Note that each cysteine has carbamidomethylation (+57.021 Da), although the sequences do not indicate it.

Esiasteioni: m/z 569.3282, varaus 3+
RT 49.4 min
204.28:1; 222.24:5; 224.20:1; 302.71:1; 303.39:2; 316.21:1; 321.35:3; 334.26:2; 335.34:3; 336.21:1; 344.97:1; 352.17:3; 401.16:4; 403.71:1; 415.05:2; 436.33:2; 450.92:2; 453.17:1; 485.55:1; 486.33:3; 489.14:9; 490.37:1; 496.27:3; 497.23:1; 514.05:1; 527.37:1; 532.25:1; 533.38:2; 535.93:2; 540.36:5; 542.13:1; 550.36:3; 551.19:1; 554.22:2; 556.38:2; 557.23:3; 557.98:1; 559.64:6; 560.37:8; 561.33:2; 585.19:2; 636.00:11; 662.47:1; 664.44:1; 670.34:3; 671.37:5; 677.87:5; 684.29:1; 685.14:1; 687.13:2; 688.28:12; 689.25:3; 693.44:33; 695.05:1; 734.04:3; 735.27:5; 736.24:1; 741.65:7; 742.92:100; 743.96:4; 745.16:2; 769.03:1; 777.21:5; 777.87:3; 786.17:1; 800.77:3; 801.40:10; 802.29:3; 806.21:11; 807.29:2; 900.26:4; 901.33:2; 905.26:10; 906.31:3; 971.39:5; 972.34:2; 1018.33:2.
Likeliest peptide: SK[+6.0201]VDEAVAVLQAHQAK[+6.0201], firm
Mods: a heavy SILAC label on K2 and a heavy SILAC label on K16
Precursor mass error: +3.9 ppm
Intensity explained: 69%
Cleavages seen: 11 of 15
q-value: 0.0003
Source protein: Polyadenylate-binding protein 1 (Pabpc1, P29341)
Protein's organism: Mus musculus
Measured neutral mass: 1704.963 Da
Residues the ladder does not order: S1-K2, D4-A6, Q14-A15
Annotated peaks: y(3)+ (352.17), y(7)++ (401.16), y(8)++ (450.92), y(9)++ (486.33), y(4)+ (489.14), y(10)++ (535.93), y(5)+ (560.37), y(5)+ 13C (561.33), y(12)++ or b(6)+ (636.00), b(13)++ (677.87), y(6)+ (688.28), y(6)+ 13C (689.25), y(13)++ (693.44), b(7)+ (735.27), b(7)+ 13C (736.24), y(14)++ (742.92), b(15)++ (777.21), y(7)+ (801.40), y(7)+ 13C (802.29), b(8)+ (806.21), b(8)+ 13C (807.29), b(9)+ (905.26), b(9)+ 13C (906.31), y(9)+ (971.39), y(9)+ 13C (972.34)

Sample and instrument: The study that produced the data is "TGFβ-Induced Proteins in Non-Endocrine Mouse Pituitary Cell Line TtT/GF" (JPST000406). Sample from Mus musculus. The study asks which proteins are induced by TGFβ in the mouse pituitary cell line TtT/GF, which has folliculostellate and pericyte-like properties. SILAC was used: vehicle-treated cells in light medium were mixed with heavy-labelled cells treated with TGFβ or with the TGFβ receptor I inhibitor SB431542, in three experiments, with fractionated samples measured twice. Experimental condition: strain: TtT/GF; material: cultured cells; silac mix: vehicle (light) and SB431542 TGFβ receptor I inhibitor (heavy); fraction: fraction 14. enzyme=trypsin. Tandem mass spectra were obtained on LTQ Orbitrap. MS2 resolution: low (0.5 m/z tolerance).